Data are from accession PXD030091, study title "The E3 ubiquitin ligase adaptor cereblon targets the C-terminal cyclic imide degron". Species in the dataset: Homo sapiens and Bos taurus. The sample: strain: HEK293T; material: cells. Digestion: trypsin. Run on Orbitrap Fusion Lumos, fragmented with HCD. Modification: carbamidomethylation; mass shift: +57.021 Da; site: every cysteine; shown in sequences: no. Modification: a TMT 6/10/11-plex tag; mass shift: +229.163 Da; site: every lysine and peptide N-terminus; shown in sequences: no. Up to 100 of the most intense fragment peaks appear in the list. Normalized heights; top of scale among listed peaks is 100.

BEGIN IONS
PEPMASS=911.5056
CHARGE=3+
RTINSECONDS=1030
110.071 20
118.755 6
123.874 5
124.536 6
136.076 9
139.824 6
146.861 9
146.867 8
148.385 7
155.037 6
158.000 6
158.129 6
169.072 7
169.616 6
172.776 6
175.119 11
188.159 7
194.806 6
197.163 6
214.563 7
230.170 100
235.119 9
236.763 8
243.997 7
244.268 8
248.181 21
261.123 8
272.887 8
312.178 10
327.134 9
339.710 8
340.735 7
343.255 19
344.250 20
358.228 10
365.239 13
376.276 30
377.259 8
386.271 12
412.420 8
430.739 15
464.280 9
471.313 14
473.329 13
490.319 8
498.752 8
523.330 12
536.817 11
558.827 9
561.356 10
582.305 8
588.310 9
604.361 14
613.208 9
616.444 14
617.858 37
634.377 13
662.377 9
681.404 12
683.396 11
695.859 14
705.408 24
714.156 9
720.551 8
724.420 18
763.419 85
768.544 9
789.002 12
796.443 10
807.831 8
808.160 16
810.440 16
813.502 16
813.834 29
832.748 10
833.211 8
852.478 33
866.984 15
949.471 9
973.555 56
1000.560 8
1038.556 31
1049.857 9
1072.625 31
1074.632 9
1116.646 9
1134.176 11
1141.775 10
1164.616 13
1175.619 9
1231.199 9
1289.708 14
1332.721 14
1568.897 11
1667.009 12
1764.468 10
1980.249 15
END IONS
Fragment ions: 376.276: y1, 490.319: y2, 604.361: y3, 705.408: y4, 852.478: y5, 1038.556: y6, 1175.619: y7, 588.310: y7 2+, 358.228: b1, 471.313: b2, 634.377: b3, 763.419: b4, 973.555: b6, 1072.625: b7, 110.071: imm H, 136.076: imm Y, 230.170: whole tag
Interpretation: QLYEPLVMQLIHWFTNNK, almost certain, 99%
Mods: only the fixed ones
Chemical formula: C123[13C]8H200N28[15N]2O31S
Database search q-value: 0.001
Observed mass: 2731.495 Da
Order not shown by the fragments: P5-L6, M8-I11